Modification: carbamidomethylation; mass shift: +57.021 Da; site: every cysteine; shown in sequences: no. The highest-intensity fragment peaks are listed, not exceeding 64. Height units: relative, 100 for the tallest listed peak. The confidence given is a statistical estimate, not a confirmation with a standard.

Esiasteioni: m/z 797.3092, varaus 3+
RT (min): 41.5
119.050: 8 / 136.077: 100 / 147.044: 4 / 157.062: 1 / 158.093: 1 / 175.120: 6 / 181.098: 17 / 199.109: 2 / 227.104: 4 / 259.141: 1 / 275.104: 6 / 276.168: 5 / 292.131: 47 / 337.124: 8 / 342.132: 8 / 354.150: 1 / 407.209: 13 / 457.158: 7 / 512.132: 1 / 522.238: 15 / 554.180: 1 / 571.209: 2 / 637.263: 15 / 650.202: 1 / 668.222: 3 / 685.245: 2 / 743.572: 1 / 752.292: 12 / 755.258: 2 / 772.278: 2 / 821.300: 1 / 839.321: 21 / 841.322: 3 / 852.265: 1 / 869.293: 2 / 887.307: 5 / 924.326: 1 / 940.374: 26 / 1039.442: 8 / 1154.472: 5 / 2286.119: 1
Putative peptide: (ac)-MYQPEDDNNSDVTSDDDMTR
Chance of being right: 0.99
Modifications: acetylation on the N-terminus; Formula: C93H140N26O44S2; Precursor error: +4.2 ppm; Bonds covered: 11 of 19; Residues whose order the peaks leave open: M1-Y2, Q3-S10
Marked peaks:
175.120  y1
276.168  y2
407.209  y3
522.238  y4
637.263  y5
752.292  y6
839.321  y7
940.374  y8
1039.442  y9
1154.472  y10
337.124  b2
158.093  y1-NH3
259.141  y2-NH3
841.322  y15-H2O++
199.109  int(PE-CO)
227.104  int(PE)
292.131  int(YQ)
342.132  int(PED)
457.158  int(PEDD)
685.245  int(PEDDNN)
136.077  Y immonium

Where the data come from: The sample was taken from Homo sapiens. Proteins were cut into peptides with trypsin. The spectra were recorded with HCD fragmentation.